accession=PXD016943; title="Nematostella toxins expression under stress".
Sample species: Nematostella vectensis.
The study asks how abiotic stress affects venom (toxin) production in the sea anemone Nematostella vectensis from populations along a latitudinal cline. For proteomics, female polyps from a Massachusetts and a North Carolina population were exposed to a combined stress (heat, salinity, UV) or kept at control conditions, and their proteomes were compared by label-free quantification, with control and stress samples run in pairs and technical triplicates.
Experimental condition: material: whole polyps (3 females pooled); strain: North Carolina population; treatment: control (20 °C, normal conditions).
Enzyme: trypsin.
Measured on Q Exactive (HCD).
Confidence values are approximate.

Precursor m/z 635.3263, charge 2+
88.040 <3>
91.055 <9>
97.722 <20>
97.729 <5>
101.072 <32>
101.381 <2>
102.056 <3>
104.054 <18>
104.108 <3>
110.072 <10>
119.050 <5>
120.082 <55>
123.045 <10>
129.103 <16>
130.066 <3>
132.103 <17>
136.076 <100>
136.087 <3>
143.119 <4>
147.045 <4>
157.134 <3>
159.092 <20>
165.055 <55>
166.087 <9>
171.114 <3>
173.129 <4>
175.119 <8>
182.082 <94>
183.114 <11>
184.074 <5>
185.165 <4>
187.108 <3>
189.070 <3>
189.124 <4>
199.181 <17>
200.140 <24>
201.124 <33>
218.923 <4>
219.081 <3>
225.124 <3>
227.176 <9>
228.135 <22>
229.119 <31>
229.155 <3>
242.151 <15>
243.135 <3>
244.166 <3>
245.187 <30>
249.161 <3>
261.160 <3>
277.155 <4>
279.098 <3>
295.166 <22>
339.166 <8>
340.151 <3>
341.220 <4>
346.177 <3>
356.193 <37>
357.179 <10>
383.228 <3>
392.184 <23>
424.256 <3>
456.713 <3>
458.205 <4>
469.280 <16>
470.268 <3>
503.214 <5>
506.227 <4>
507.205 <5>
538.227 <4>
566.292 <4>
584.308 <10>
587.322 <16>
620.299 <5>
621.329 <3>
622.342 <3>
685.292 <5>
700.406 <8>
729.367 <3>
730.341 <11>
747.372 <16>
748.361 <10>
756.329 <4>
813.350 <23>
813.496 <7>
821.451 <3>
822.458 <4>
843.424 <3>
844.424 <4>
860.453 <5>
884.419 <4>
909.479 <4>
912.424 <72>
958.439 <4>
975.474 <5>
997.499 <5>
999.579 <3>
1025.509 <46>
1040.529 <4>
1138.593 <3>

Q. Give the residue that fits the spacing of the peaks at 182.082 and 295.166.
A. It works out to 113.084, which fits leucine or isoleucine (L/I) (residue mass 113.084).

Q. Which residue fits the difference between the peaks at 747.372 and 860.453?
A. Between the peaks lies a gap of 113.081, matching leucine or isoleucine (L/I), for which the residue mass is 113.084.

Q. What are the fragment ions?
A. 182.08 = y1+ +Y | 295.17 = y2+ +L | 228.14 = b2+ +NL | 356.19 = b3+ +Q | 469.28 = b4+ +L | 584.31 = b5+ +D | 747.37 = b6+ +Y | 860.45 = b7+ +L | 975.47 = b8+ +D | 277.16 = y2-H2O+ | 392.18 = y3-H2O+ | 339.17 = b3-NH3+ | 566.29 = b5-H2O+ | 729.37 = b6-H2O+ | 730.34 = b6-NH3+ | 843.42 = b7-NH3+ | 200.14 = a2+ | 357.18 = internal-QLD | 88.04 = imm D | 101.07 = imm Q | 136.08 = imm Y

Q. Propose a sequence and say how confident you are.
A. NLQLDYLDLY (prob. 0.99)